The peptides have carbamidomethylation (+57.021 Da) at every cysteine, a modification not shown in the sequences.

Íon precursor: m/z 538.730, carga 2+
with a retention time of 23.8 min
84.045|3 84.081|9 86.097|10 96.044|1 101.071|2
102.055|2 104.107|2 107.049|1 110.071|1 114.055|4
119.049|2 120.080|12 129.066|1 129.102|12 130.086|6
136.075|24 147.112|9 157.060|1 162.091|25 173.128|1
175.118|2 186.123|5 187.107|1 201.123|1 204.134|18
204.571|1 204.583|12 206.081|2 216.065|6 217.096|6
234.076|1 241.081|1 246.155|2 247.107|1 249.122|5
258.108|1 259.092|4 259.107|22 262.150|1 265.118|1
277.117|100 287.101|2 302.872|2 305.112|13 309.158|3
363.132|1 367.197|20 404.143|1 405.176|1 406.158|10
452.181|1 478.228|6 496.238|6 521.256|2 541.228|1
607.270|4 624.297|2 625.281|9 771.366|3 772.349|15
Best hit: (+26)-DYFEEYGK (0.85)
Observed mass: 1075.445 Da; Stretches of unproven order: D1-Y2
Peaks accounted for:
* 84.045 = immonium E-18
* 84.081 = immonium K-17
* 102.055 = immonium E
* 114.055 = a_1
* 120.080 = immonium F
* 129.102 = y_1-18
* 130.086 = y_1-17
* 136.075 = immonium Y
* 147.112 = y_1
* 186.123 = y_2-18
* 187.107 = y_2-17
* 204.134 = y_2
* 241.081 = int EE-18
* 259.092 = int EE
* 277.117 = a_2
* 287.101 = b_2-18
* 305.112 = b_2
* 367.197 = y_3
* 406.158 = int FEE
* 452.181 = b_3
* 478.228 = y_4-18
* 496.238 = y_4
* 607.270 = y_5-18
* 625.281 = y_5
* 772.349 = y_6

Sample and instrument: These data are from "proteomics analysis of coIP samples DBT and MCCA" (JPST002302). The sample originates from Mus musculus. Conditions of this sample: genotype: wild type; treatment: IgG control pull-down. The enzyme used for digestion was trypsin. The spectra come from Q Exactive, and fragmentation was by HCD.